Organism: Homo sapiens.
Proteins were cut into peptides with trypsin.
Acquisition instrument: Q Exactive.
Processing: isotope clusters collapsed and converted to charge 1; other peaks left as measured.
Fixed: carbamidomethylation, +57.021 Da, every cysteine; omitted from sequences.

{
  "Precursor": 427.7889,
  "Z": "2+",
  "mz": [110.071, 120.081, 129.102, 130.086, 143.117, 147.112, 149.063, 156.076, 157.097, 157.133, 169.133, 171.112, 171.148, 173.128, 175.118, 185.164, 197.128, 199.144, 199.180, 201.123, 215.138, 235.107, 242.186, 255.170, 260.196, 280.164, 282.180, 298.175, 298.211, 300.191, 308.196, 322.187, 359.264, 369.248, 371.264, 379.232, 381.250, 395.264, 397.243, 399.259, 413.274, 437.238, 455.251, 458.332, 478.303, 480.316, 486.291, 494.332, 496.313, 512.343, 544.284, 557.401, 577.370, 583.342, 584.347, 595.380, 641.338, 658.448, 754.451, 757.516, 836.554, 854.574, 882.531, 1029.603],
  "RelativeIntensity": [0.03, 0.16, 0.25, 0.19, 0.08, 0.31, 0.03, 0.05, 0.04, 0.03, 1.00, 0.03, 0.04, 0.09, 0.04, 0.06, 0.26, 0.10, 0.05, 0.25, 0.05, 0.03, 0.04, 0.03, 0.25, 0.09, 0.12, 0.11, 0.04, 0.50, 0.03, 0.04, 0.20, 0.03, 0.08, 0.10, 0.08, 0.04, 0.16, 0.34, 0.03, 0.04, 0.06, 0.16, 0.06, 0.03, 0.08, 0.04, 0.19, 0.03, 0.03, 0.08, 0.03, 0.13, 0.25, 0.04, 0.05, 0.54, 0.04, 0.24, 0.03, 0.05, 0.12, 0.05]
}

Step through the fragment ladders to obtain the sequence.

Precursor record: m/z 427.7889 | charge 2+ | neutral mass 853.563 Da.

y series, C-terminal end first, starting from the mass of water plus a proton (19.018):
y1 147.112: +128.094 = K
y2 260.196: +113.084 = L/I
y3 359.264: +99.068 = V
y4 458.332: +99.068 = V
y5 557.401: +99.069 = V
y6 658.448: +101.047 = T
y7 757.516: +99.068 = V
Last y -> MH+ (whole peptide): 97.05 = P

b ladder, read from the N-terminal end, beginning with a proton (1.007):
b2 197.128: +196.121 = a gap (could be P + V, in either order)
b3 298.175: +101.047 = T
b4 397.243: +99.068 = V
b5 496.313: +99.070 = V
b6 595.380: +99.067 = V
Last b ion to MH+ minus water: 241.18 = a gap (could be K + L/I, in either order)

Calculated mass 853.564 Da; matched peptide PVTVVVLK. These steps cannot tell L from I.

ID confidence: 99%
Marked peaks: 147.11 = y1 +K; 260.20 = y2 +L; 359.26 = y3 +V; 458.33 = y4 +V; 557.40 = y5 +V; 658.45 = y6 +T; 757.52 = y7 +V; 197.13 = b2 +PV; 298.18 = b3 +T; 397.24 = b4 +V; 496.31 = b5 +V; 595.38 = b6 +V; 129.10 = y1-H2O; 130.09 = y1-NH3; 242.19 = y2-H2O; 280.16 = b3-H2O; 379.23 = b4-H2O; 478.30 = b5-H2O; 577.37 = b6-H2O; 169.13 = a2; 369.25 = a4; 854.57 = p; 171.15 = int(VV-CO); 173.13 = int(VT-CO); 199.14 = int(VV); 201.12 = int(VT); 282.18 = int(VTV-H2O); 298.21 = int(VVV); 300.19 = int(VTV); 399.26 = int(VTVV)